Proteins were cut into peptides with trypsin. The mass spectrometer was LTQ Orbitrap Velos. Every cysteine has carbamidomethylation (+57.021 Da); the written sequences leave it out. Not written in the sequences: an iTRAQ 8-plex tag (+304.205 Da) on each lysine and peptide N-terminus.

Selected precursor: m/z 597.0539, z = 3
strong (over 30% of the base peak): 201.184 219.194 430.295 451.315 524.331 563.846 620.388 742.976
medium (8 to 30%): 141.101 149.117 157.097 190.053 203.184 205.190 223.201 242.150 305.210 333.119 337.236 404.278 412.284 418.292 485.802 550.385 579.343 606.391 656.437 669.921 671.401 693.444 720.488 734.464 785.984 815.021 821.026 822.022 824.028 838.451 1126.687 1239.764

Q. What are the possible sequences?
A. VLRPAEVGIVK (99%)

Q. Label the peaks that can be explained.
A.
m/z 305.210: whole tag
m/z 337.236: b3^2
m/z 404.278: b1
m/z 451.315: y1
m/z 485.802: b6^2
m/z 550.385: y2
m/z 563.846: b8^2
m/z 620.388: b9^2
m/z 656.437: b3-NH3
m/z 669.921: b10^2
m/z 693.444: y10^2
m/z 720.488: y4
m/z 1126.687: b8
m/z 1239.764: b9

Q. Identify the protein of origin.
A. GrpE protein homolog (PTTT1_LOCUS50417, A0A8J9SWW7), residues 145 to 155.

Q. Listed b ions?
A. b1, b3, b6, b8, b9 and b10.

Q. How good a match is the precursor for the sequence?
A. Computed m/z 597.0555, giving -2.7 ppm error.

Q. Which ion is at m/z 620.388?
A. The signal at m/z 620.388 is annotated b9^2: the first 9 residues (VLRPAEVGI), charge 2+.